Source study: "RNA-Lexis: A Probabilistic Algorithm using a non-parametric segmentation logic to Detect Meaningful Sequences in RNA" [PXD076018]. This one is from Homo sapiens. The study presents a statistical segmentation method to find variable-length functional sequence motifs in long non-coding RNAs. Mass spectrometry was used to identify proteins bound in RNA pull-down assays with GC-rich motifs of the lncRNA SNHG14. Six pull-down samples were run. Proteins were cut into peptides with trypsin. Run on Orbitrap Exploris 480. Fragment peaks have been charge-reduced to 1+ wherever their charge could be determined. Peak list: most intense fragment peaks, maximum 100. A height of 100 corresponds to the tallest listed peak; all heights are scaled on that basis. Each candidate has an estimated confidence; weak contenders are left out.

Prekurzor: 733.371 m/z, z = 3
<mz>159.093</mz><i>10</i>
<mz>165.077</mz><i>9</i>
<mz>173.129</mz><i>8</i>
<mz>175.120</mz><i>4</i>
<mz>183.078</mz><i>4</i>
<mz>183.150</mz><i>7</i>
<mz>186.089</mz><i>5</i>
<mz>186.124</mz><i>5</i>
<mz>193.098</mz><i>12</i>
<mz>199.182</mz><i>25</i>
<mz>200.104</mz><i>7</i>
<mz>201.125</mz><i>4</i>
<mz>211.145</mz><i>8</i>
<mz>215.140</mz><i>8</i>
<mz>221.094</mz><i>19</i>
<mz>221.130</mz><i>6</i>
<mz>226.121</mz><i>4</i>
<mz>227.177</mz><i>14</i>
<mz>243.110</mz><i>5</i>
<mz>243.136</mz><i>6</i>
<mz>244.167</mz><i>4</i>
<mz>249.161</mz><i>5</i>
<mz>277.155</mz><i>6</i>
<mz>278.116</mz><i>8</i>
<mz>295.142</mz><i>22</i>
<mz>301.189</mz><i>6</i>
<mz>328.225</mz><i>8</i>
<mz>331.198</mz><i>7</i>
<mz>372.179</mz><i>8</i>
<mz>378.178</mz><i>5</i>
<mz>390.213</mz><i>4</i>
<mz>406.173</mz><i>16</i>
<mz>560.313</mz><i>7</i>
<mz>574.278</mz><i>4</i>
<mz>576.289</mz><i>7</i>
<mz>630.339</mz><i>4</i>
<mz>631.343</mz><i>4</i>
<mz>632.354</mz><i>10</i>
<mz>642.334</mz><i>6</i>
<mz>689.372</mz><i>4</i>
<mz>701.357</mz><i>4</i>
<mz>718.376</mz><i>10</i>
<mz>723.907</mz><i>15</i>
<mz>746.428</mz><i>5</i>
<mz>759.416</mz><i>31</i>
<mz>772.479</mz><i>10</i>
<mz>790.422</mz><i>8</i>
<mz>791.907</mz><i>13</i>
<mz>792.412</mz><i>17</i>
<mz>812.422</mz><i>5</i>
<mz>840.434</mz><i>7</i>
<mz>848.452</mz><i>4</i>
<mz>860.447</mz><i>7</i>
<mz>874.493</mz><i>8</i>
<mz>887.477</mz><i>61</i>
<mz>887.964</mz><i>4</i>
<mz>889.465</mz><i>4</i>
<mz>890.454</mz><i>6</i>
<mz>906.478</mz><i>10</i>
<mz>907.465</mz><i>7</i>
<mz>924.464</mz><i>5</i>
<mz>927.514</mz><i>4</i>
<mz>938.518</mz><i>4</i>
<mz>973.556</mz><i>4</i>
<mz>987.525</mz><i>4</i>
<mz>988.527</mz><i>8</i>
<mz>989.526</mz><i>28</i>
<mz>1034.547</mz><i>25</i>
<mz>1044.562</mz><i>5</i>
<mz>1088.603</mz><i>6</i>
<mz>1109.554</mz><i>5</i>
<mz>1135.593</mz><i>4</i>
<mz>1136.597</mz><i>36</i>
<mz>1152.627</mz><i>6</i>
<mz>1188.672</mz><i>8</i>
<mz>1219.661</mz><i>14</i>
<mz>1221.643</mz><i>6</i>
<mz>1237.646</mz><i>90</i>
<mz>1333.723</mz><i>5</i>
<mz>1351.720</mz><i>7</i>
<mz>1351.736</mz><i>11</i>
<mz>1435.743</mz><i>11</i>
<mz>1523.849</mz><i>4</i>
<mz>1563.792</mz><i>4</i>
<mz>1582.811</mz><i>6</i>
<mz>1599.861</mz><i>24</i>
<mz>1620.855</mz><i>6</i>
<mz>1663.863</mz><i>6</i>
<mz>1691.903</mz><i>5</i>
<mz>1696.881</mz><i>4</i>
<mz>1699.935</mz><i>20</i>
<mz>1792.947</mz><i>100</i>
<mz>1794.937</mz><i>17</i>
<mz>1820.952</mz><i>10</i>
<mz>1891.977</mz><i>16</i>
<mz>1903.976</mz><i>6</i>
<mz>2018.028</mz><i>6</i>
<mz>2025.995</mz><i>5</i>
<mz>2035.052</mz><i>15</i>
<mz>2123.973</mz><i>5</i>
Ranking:
- YGGQPLFSEK(cam)FPTLWSGAR: 90%
Formula: C103H148N26O28
Monoisotopic mass: 2197.0956 Da
Matched intensity: 39%
Protein's organism: Homo sapiens
Measured neutral mass: 2197.091 Da
Order not shown by the fragments: S8-E9, S16-A18
Fragment ions: {"imm. W": 159.093, "y1": 175.120, "a2": 193.098, "b2": 221.094, "int GGQ": 243.110, "b3": 278.116, "a4": 378.178, "y4": 390.213, "b4": 406.173, "b10-NH3++": 574.278, "y5": 576.289, "y6": 689.372, "y12++": 718.376, "y7": 790.422, "y13++": 791.907, "y13++ iso1": 792.412, "y14++": 848.452, "y8": 887.477, "y15-H2O++": 887.964, "y17++": 989.526, "y9": 1034.547, "y10": 1219.661, "y12": 1435.743, "y13": 1582.811, "y15": 1792.947, "y16-NH3": 1903.976, "y18-NH3": 2018.028, "y18": 2035.052}